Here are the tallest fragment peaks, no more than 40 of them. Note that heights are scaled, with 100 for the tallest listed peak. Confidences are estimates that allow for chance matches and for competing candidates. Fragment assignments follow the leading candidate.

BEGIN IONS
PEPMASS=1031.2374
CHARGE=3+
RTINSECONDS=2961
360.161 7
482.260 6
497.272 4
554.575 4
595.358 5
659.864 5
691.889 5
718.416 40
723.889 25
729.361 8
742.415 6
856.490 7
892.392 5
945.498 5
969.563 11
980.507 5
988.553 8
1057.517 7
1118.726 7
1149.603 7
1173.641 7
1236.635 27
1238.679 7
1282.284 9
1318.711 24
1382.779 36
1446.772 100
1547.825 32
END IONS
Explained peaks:
* 718.42 = y6
* 1149.60 = y10
* 1236.64 = y11 +S
* 1446.77 = y13 +PL
* 723.89 = y13²⁺
* 1547.83 = y14 +T
* 856.49 = b8
* 1318.71 = b12
* 659.86 = b12²⁺
* 1382.78 = y13-CH4SO
* 691.89 = y13-CH4SO²⁺
* 482.26 = int(PDGVI)
Shortlist:
  VFKPDGVILFSDILTPLSGM[Oxidation]NIPFDIVK (90%)
PTMs: oxidation on M20
Calculated monoisotopic mass: 3090.6715 Da
Error: +6.1 ppm
Intensity explained: 75%
Backbone bonds with an ion: 7 of 27
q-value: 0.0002

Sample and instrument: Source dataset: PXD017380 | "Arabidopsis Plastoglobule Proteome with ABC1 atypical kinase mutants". The specimen is from Arabidopsis thaliana. Sample details: strain: Col-0; time: 2.5 weeks growth; medium: soil, 16 hour photoperiod. Digest: trypsin. MS instrument: Q Exactive.